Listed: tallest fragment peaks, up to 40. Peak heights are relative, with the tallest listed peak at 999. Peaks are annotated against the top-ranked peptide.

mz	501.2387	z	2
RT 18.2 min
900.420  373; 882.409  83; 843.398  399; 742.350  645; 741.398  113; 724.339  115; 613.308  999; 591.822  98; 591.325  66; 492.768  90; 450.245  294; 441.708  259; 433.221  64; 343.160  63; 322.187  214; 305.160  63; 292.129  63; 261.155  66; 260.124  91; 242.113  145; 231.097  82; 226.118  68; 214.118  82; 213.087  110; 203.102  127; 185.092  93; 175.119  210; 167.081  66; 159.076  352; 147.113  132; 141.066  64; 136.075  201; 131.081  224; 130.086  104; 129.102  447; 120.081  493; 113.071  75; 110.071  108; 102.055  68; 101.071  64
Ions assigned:
  175.119 y1
  322.187 y2
  450.245 y3
  613.308 y4
  742.350 y5
  843.398 y6
  900.420 y7
  159.076 b2
  260.124 b3
  305.160 y2-17
  433.221 y3-17
  724.339 y5-18
  882.409 y7-18
  441.708 y7-18^2
  141.066 b2-18
  242.113 b3-18
  131.081 a2
  203.102 internal TE-28
  213.087 internal TE-18
  231.097 internal TE
  292.129 internal YQ
  101.071 immonium Q
  102.055 immonium E
  120.081 immonium F
  136.075 immonium Y
Sequence: TGTEYQFR, confident
Mods: none; Molecular formula: C44H64N12O15; Calculated monoisotopic mass: 1000.4614 Da; Error: +1.4 ppm; Intensity explained: 78%; Bonds covered: 7 of 7; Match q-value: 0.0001; Protein: Titin (TTN, Q8WZ42); Organism: Homo sapiens

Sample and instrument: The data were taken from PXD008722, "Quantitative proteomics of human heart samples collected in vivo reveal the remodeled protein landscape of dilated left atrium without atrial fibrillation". Sample origin: Homo sapiens. Sample conditions: material: right atrium biopsy; clinical group: mitral valve regurgitation; fraction: 8. enzyme=trypsin. The instrument was Q Exactive, and the fragmentation method was HCD.